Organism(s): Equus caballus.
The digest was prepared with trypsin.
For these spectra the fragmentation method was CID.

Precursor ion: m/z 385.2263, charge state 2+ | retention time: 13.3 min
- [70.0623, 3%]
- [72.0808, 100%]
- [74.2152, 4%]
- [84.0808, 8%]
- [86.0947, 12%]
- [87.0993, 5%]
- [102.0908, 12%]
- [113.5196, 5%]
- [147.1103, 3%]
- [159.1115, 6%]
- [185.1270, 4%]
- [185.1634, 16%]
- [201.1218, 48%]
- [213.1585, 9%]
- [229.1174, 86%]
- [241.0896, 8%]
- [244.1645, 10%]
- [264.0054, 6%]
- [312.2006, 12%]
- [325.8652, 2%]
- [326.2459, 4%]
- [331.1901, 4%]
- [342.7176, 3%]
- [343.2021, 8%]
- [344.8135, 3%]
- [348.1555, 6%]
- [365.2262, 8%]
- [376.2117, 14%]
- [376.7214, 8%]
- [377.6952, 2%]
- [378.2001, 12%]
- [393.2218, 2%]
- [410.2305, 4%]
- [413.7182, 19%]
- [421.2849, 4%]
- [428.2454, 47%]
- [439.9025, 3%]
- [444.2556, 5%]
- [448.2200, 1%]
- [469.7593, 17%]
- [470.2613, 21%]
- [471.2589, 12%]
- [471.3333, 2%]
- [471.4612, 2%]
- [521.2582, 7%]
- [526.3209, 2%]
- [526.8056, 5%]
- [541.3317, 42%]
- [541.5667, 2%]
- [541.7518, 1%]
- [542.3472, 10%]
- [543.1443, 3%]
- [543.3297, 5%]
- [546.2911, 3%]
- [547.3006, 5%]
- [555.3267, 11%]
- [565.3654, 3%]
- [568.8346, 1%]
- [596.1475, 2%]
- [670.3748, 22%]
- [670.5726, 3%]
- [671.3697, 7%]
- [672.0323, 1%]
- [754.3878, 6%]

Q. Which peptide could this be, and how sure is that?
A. VELPSPK (prob. 90%)

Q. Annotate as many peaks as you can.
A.
  72.0808 imm. V
  84.0808 imm. K-NH3
  86.0947 imm. L/I
  147.1103 y1
  201.1218 a2
  229.1174 b2
  244.1645 y2
  428.2454 y4
  541.3317 y5
  670.3748 y6

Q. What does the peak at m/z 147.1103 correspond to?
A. The identity of the m/z 147.1103 peak is y1: the last residue (K), charge 1+.

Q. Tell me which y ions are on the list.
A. y1, y2, y4, y5 and y6.

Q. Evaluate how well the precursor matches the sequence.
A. From the calculated m/z, 385.2264, an error of -0.1 ppm follows.

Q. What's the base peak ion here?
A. m/z 72.0808 represents imm. V, namely the immonium ion of valine.